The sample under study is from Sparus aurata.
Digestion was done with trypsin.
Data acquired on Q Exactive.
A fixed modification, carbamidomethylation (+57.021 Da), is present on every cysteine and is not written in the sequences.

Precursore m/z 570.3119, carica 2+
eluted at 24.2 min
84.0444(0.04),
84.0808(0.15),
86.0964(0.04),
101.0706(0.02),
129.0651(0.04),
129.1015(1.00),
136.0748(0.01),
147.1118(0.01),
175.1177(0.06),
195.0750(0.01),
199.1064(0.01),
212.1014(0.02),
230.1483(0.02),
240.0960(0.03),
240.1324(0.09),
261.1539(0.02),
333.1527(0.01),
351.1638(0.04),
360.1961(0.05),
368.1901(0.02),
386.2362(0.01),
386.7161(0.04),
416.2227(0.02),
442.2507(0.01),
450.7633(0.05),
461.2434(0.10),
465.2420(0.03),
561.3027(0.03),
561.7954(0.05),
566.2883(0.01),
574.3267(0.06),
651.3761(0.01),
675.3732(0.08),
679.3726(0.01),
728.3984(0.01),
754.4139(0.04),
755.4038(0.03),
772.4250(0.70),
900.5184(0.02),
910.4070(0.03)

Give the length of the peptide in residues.
Length: 10 residues.

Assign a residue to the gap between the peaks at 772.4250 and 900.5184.
Gap 128.0934: lysine (K), residue mass 128.0950.

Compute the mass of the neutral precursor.
Take the m/z, subtract 1.00728, multiply what remains by 2, and you get 1138.609 Da.

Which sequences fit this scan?
(pyro)-QQKPTLTGQR 0.99

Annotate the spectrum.
84.0444 a1+
84.0808 K-NH3 immonium
86.0964 L/I immonium
101.0706 Q immonium
175.1177 y1+
199.1064 PT internal
212.1014 a2+
240.0960 b2+
351.1638 b3-NH3+
360.1961 y3+
368.1901 b3+
386.7161 y7++
442.2507 y8-NH3++
450.7633 y8++
461.2434 y4+
465.2420 b4+
561.3027 precursor-H2O++
561.7954 precursor-NH3++
566.2883 b5+
574.3267 y5+
651.3761 a6+
675.3732 y6+
679.3726 b6+
754.4139 y7-H2O+
755.4038 y7-NH3+
772.4250 y7+
900.5184 y8+

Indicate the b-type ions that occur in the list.
b2, b3, b4, b5 and b6.